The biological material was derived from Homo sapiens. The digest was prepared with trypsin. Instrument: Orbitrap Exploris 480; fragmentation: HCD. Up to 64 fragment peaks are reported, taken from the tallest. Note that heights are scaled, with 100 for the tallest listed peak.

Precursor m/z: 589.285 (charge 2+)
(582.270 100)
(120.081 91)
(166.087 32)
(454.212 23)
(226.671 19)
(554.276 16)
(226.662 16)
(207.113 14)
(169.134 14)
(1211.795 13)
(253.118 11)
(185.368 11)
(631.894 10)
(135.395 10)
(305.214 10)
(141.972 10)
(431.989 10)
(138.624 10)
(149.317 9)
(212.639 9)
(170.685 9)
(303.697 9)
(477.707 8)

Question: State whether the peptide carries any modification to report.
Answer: Yes, specifically a TMTpro tag on the N-terminus and methylthio (MMTS) blocking on C1.

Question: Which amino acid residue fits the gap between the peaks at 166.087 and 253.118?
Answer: The spacing comes out at 87.031. That corresponds to serine (S), residue mass 87.032.

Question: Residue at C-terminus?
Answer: Phenylalanine [F].

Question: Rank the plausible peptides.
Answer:
1) [+304.2071]-C[+45.9877]QPVFSF, good

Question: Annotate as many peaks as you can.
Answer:
* 582.270 = b2
* 120.081 = immonium F
* 166.087 = y1
* 454.212 = b1
* 554.276 = a2
* 253.118 = y2
* 305.214 = tag ion